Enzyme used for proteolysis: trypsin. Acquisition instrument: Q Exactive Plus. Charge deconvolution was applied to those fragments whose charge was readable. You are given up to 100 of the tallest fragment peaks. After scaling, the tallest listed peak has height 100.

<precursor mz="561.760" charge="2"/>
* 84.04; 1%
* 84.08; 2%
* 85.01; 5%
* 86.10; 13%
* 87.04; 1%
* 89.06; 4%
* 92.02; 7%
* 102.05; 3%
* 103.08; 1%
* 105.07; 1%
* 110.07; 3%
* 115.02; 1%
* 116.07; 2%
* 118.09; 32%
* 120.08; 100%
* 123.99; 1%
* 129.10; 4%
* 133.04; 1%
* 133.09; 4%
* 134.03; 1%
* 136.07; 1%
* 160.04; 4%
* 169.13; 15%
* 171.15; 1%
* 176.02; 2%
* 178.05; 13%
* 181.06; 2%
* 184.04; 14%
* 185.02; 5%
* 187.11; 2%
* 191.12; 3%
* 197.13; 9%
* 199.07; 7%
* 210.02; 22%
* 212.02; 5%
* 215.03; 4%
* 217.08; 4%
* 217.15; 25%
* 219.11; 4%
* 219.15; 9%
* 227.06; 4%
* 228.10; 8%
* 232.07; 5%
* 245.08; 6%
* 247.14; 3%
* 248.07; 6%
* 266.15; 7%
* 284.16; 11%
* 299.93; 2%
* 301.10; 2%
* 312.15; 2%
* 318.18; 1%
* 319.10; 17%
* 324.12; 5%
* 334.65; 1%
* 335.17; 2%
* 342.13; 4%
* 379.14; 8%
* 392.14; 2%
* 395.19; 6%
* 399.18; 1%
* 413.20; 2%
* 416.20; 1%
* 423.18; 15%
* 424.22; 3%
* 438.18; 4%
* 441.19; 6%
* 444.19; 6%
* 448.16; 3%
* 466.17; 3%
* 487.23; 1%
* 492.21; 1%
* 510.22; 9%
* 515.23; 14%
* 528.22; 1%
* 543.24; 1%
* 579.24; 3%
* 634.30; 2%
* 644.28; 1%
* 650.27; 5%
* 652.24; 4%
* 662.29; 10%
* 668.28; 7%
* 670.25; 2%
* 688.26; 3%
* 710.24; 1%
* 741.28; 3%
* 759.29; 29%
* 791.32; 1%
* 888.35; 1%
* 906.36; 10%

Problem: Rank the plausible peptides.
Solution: EDPVSC[Carbamidomethyl]AFVV, 0.99

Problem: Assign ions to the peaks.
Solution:
- y1, 118.09
- y2, 217.15
- b2, 245.08
- b3, 342.13
- b4, 441.19
- b5, 528.22
- b6, 688.26
- b7, 759.29
- b8, 906.36
- b2-H2O, 227.06
- b3-H2O, 324.12
- b4-H2O, 423.18
- b5-H2O, 510.22
- b6-H2O, 670.25
- b7-H2O, 741.28
- b8-H2O, 888.35
- a1, 102.05
- a2, 217.08
- a4, 413.20
- int. PV-CO, 169.13
- int. VS, 187.11
- int. AF-CO, 191.12
- int. PV, 197.13
- int. AF, 219.11
- int. FV-CO, 219.15
- int. C[Carbamidomethyl]A, 232.07
- int. FV, 247.14
- int. SC[Carbamidomethyl], 248.07
- int. PVS-H2O, 266.15
- int. PVS, 284.16
- int. SC[Carbamidomethyl]A-H2O, 301.10
- int. DPV, 312.15
- int. AFV, 318.18
- int. SC[Carbamidomethyl]A, 319.10
- int. C[Carbamidomethyl]AF, 379.14
- int. DPVS, 399.18
- int. PVSC[Carbamidomethyl], 444.19
- int. SC[Carbamidomethyl]AF, 466.17
- int. PVSC[Carbamidomethyl]A, 515.23
- int. PVSC[Carbamidomethyl]AF, 662.29
- imm. E-H2O, 84.04
- imm. F, 120.08
- imm. C(cam), 133.04

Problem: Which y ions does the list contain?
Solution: y1 and y2.